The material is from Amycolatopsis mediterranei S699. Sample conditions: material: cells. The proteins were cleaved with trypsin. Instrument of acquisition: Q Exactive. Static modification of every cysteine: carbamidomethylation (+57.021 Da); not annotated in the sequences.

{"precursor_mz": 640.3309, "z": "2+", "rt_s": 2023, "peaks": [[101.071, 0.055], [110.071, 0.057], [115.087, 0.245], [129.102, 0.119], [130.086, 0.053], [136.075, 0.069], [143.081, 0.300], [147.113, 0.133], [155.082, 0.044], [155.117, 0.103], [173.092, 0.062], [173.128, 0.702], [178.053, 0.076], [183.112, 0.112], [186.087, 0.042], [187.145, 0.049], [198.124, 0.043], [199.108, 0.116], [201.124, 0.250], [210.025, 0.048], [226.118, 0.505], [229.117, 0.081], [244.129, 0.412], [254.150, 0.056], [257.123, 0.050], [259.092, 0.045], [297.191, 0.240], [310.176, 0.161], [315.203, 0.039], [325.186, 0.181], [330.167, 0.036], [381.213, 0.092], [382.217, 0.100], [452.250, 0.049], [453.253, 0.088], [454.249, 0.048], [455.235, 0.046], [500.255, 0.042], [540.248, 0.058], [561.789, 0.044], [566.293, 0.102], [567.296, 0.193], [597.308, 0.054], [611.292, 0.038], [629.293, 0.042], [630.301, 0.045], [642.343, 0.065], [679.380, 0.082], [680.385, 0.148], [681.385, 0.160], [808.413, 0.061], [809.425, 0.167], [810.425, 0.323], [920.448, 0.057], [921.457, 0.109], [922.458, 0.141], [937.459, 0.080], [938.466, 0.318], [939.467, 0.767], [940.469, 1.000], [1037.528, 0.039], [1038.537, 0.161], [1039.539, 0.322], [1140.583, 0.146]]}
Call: AATVEEINAAYK
Confidence in the match: secure, 99%
Lower-ranked matches: -
Calculated monoisotopic mass: 1278.6456 Da
Precursor error: +1.3 ppm
Matched intensity: 28%
Backbone bonds with an ion: 10 of 11
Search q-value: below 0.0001
Source protein: Glyceraldehyde-3-phosphate dehydrogenase (RAM_14220, A0A9R0NVE4)
Protein's organism: Amycolatopsis mediterranei
Residues the ladder does not order: none
Labelled peaks: 147.113 is y1; 310.176 is y2; 381.213 is y3; 452.250 is y4; 566.293 is y5; 679.380 is y6; 808.413 is y7; 937.459 is y8; 143.081 is b2; 244.129 is b3; 129.102 is y1-18; 130.086 is y1-17; 226.118 is b3-18; 325.186 is b4-18; 115.087 is a2; 257.123 is NAA internal; 330.167 is TVE internal; 136.075 is immonium Y